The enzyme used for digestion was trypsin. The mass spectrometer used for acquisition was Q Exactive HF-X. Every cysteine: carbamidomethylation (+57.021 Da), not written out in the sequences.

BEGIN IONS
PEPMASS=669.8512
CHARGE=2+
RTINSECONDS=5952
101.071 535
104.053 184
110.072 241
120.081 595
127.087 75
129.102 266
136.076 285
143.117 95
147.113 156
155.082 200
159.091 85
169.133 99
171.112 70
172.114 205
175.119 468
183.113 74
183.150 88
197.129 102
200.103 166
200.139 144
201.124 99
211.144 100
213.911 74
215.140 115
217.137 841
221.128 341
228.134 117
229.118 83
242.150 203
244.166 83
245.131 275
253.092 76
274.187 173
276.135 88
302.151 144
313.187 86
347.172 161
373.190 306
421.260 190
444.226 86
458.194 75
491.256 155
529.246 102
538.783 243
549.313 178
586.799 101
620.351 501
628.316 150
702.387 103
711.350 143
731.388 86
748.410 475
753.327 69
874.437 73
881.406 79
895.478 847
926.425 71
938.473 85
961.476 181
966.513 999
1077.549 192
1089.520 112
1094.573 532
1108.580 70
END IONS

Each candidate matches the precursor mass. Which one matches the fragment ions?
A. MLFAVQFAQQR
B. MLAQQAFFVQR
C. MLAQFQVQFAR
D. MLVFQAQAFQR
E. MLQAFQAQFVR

Answer: E
Matched b and y ions by option: 3 for A, 6 for B, 7 for C, 3 for D and 12 for E.

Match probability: 0.99
Peak identities:
966.51,y8
895.48,y7
217.14,a2
120.08,imm. F
101.07,imm. Q
1094.57,y9
620.35,y5
748.41,y6
175.12,y1
373.19,b3
245.13,b2
242.15,internal LQ
1077.55,y9-17
421.26,y3
104.05,imm. M
549.31,y4
274.19,y2
200.10,internal QA
347.17,internal QAF
276.14,internal FQ
313.19,internal LQA
444.23,b4
731.39,y6-17